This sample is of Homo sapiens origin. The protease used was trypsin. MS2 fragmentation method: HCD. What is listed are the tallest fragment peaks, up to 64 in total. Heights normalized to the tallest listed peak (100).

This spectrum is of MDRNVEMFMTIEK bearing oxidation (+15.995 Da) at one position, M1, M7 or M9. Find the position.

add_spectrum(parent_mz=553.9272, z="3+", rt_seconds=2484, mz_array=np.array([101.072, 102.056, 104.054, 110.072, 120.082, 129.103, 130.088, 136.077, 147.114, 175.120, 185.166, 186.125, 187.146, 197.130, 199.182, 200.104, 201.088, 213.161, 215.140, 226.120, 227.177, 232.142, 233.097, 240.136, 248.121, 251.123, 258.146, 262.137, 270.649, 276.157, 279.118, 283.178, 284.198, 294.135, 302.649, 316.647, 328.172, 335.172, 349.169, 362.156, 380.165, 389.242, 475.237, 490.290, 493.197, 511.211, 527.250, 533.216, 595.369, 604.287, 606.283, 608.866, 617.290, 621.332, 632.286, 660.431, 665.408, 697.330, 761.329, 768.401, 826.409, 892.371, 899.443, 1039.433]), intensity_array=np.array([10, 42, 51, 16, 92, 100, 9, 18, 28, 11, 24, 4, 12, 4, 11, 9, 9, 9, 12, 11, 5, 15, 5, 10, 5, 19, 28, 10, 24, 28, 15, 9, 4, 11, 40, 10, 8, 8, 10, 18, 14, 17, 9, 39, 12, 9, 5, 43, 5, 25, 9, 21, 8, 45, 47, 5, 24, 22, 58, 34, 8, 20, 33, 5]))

The assignment to M1 agrees with b4 at 533.216, b5 at 632.286 and b6 at 761.329, while the assignment to M7 does not. The ion evidence from y5 at 621.332, b5 at 632.286 and b6 at 761.329 matches a modified M1 and not a modification on M9. The modification resides on M1; written in full, M[+15.9949]DRNVEMFMTIEK.

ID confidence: confident
Annotated peaks: E immonium (102.056) | M immonium (104.054) | F immonium (120.082) | y1-H2O (129.103) | y1-NH3 (130.088) | y1 (147.114) | int. TI-CO (187.146) | int. TI-H2O (197.130) | int. TI (215.140) | int. MT (233.097) | int. MF-CO (251.123) | y2-H2O (258.146) | y2 (276.157) | int. MF (279.118) | b5^2 (316.647) | int. FMT-H2O (362.156) | int. FMT (380.165) | y3 (389.242) | y4 (490.290) | int. MFMT (511.211) | b4 (533.216) | a5 (604.287) | y5 (621.332) | b5 (632.286) | b6-CH4SO (697.330) | b6 (761.329) | y6 (768.401) | b7 (892.371) | y7 (899.443) | b8 (1039.433)